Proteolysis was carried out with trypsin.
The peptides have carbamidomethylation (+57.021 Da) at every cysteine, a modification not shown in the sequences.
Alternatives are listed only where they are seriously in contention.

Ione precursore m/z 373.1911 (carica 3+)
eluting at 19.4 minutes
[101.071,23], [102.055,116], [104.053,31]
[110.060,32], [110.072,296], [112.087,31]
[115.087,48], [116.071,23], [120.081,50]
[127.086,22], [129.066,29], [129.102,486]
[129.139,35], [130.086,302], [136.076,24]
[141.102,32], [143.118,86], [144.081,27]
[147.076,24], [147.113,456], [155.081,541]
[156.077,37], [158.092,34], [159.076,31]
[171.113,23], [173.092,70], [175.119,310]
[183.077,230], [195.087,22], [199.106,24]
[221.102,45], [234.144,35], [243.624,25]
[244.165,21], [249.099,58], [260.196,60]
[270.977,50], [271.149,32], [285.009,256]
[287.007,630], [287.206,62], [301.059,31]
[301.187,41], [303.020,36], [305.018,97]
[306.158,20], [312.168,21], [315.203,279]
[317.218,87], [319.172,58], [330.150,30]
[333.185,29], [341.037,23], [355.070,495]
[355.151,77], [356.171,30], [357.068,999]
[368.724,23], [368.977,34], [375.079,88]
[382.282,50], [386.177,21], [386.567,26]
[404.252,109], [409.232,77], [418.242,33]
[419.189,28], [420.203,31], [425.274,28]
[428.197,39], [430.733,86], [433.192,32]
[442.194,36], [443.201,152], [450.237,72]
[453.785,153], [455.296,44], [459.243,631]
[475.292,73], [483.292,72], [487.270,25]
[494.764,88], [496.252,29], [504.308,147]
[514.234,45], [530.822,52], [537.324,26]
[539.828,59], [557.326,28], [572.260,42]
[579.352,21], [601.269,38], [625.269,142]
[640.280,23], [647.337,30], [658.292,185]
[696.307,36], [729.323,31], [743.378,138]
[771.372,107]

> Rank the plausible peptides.
EAGGRGDASGLK (very strong, 99%)

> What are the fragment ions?
y1 147.113 | y2 260.196 | y3 317.218 | y4 404.252 | y5 475.292 | y7 647.337 | y9++ 430.733 | y10++ 459.243 | y11++ 494.764 | y1-H2O 129.102 | y1-NH3 130.086 | y10-H2O++ 450.237 | b2-H2O 183.077 | b7-H2O 625.269 | b8-H2O 696.307 | a1 102.055 | a2 173.092 | int(GGR) 271.149 | int(GRGD) 386.177 | Imm-R-NH3 112.087